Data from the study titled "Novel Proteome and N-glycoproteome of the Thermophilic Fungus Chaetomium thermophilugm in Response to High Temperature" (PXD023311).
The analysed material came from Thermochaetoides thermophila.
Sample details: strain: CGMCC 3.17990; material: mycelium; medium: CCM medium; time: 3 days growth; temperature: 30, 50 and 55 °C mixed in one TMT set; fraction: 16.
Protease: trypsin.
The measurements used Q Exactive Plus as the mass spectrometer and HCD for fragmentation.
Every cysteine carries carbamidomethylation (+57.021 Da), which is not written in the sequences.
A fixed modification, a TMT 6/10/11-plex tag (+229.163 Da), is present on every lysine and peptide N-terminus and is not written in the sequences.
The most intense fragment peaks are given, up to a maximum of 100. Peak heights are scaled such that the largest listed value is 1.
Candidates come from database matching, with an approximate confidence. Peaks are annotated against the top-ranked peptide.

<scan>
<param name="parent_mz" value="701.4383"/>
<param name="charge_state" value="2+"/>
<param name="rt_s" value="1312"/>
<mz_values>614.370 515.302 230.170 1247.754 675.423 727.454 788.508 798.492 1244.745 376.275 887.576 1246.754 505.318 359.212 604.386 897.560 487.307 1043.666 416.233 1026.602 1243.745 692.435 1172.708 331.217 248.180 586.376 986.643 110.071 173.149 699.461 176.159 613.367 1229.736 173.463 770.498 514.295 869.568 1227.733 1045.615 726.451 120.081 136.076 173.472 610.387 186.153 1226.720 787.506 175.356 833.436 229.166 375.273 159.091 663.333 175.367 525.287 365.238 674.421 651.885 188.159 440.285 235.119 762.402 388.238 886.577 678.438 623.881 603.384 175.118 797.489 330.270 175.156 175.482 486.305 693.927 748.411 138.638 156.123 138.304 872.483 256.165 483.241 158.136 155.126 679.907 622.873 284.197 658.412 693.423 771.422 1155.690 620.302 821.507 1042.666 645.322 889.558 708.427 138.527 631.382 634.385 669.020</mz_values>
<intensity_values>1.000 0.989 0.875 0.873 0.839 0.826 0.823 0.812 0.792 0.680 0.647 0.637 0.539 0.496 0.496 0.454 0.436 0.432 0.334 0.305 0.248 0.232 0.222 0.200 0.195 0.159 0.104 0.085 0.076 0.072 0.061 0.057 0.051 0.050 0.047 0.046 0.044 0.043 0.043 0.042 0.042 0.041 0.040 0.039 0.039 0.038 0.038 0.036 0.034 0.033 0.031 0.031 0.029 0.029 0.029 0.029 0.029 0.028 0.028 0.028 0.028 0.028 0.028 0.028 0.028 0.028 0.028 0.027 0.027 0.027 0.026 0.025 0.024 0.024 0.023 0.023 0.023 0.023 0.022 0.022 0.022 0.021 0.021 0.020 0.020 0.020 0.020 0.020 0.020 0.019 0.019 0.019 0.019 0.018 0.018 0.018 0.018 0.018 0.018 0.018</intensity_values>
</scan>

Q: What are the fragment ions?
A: 230.170: whole tag, 256.165: int(GVV), 284.197: int(VLA), 331.217: a1, 359.212: b1, 376.275: y1, 388.238: a2, 416.233: b2, 487.307: a3, 505.318: y2, 515.302: b3, 586.376: y3-H2O, 604.386: y3, 614.370: b4, 675.423: y4, 692.435: p-H2O²⁺, 699.461: a5, 727.454: b5, 770.498: y5-H2O, 788.508: y5, 798.492: b6, 869.568: y6-H2O, 887.576: y6, 897.560: b7, 986.643: y7, 1026.602: b8, 1043.666: y8

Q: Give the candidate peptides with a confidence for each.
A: EGVVLAVEK
Confidence: 99%
Alternative assignments: n/a